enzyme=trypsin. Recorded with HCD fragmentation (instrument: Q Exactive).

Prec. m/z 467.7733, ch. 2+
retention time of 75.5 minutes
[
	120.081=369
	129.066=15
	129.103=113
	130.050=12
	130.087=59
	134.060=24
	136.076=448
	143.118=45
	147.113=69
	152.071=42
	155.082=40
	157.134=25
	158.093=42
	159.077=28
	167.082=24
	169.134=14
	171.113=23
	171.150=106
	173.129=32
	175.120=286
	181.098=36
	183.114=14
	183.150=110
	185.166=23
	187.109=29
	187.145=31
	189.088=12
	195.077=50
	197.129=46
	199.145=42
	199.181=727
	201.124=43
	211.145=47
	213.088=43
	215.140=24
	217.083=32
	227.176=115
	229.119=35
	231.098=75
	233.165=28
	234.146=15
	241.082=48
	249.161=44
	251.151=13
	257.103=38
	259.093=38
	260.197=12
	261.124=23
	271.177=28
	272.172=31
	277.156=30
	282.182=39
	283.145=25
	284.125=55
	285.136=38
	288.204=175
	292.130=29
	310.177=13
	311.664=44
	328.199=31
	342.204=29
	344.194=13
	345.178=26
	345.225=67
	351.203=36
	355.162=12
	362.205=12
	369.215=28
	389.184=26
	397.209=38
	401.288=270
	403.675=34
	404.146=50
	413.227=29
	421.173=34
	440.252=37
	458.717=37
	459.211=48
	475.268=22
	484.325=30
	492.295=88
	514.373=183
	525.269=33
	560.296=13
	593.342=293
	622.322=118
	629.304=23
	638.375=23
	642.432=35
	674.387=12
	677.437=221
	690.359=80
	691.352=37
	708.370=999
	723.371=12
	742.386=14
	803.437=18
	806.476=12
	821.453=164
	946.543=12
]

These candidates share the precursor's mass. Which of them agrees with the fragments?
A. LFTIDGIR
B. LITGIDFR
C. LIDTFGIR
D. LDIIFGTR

The answer is C. Counting the matched b and y ions gives 6 for A, 4 for B, 9 for C and 5 for D.

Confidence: almost certain, 99%
Peak annotations: y6 708.370, a2 199.181, imm. F 120.081, y5 593.342, y1 175.120, y2 288.204, y7 821.453, b2 227.176, y4 492.295, y6-H2O 690.359, y3 345.225, int(GI-CO) 143.118, int(ID-CO) 201.124, y1-NH3 158.093, int(ID) 229.119, int(DTFG) 421.173, int(DT) 217.083, y3-NH3 328.199, b3 342.204, y2-NH3 271.177, int(GI) 171.113, y4-NH3 475.268, y7-H2O 803.437, int(DT-CO) 189.088